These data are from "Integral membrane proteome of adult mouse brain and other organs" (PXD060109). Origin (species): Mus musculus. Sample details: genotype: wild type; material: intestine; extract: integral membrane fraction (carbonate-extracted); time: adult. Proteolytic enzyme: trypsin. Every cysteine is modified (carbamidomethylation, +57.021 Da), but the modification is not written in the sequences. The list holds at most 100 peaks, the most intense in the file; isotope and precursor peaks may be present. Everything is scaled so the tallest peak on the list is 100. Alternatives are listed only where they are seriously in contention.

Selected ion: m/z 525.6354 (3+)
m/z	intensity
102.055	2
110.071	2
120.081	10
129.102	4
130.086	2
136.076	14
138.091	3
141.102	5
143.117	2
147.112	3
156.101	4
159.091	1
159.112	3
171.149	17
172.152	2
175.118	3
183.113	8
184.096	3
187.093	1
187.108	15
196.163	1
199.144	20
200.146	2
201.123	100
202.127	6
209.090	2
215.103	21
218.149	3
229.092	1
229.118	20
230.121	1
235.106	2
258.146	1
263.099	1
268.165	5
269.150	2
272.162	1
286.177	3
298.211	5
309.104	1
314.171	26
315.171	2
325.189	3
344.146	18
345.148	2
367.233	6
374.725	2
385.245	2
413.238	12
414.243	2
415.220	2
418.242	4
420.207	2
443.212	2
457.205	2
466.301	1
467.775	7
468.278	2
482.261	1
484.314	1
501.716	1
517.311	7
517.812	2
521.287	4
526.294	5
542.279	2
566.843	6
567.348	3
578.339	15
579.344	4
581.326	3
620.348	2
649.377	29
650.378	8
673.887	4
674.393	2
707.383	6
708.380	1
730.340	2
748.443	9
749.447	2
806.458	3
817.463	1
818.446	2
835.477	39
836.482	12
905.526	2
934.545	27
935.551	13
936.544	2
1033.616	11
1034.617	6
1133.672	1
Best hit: DLDVVVVSVAGAFRK
Match probability: 0.99
Alternatives: nothing close
Modified residues: none
Matched intensity: 83%
Cleavages seen: 10 of 14
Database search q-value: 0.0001
Source protein: Atlastin-3 (Atl3, Q91YH5)
Protein positions: 57-71
Protein's organism: Mus musculus
Observed mass: 1573.884 Da
Order taken from the database: D1-L2, G11-R14
Explained peaks: 120.081 is imm. F; 129.102 is y1-18; 130.086 is y1-17; 147.112 is y1; 159.112 is int VS-28; 171.149 is int VV-28; 172.152 is int VV-28+i; 187.108 is int VS; 199.144 is int VV; 200.146 is int VV+i; 201.123 is a2; 202.127 is a2+i; 215.103 is int DV; 229.118 is b2; 230.121 is b2+i; 258.146 is int SVA; 268.165 is int VVS-18; 286.177 is int VVS; 298.211 is int VVV; 314.171 is int DVV; 315.171 is int DVV+i; 325.189 is y6^2; 344.146 is b3; 345.148 is b3+i; 374.725 is y7^2; 385.245 is int VVVS; 413.238 is int DVVV; 414.243 is int DVVV+i; 415.220 is a4; 418.242 is y8^2; 443.212 is b4; 467.775 is y9^2; 468.278 is y9^2+i; 517.311 is y10^2; 517.812 is y10^2+i; 542.279 is b5; 566.843 is y11^2; 567.348 is y11^2+i; 578.339 is y5; 579.344 is y5+i; 649.377 is y6; 650.378 is y6+i; 673.887 is y13^2; 674.393 is y13^2+i; 748.443 is y7; 749.447 is y7+i; 817.463 is y8-18; 818.446 is y8-17; 835.477 is y8; 836.482 is y8+i; 934.545 is y9; 935.551 is y9+i; 1033.616 is y10; 1034.617 is y10+i